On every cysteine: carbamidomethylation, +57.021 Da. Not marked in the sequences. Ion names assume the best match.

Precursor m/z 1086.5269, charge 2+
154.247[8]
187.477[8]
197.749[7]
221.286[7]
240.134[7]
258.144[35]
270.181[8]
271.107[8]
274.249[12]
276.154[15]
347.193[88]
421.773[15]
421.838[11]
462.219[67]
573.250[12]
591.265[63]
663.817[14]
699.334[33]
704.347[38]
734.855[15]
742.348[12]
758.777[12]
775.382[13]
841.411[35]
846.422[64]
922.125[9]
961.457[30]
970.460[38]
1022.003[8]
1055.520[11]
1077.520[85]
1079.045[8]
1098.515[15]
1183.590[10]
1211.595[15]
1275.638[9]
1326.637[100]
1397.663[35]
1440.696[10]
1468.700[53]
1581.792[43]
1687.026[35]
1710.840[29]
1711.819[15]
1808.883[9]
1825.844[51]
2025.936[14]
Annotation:
- y2-H2O, 258.144
- y2, 276.154
- y3, 347.193
- y4, 462.219
- y5-H2O, 573.250
- y5, 591.265
- b11++, 663.817
- b12++, 699.334
- y6, 704.347
- b13++, 734.855
- b6, 742.348
- y7, 775.382
- b7, 841.411
- y8, 846.422
- y9, 961.457
- b8, 970.460
- y18++, 1022.003
- p-H2O++, 1077.520
- b9, 1098.515
- b10, 1211.595
- b11, 1326.637
- b12, 1397.663
- b13, 1468.700
- b14, 1581.792
- b15, 1710.840
- b16, 1825.844
- b18, 2025.936
Top hit: ENNRVEVEQLDAAIEDAEK
Confidence: very strong, 99%
Next best: none in contention
Precursor mass error: +2.3 ppm; Bonds covered: 14 of 18; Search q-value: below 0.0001; Order not fixed by the main ion series: N2-E6

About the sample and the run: Species: Drosophila melanogaster. Sample details: material: flight muscle. Proteins were subjected to digestion with trypsin. Instrument: Q Exactive HF, HCD.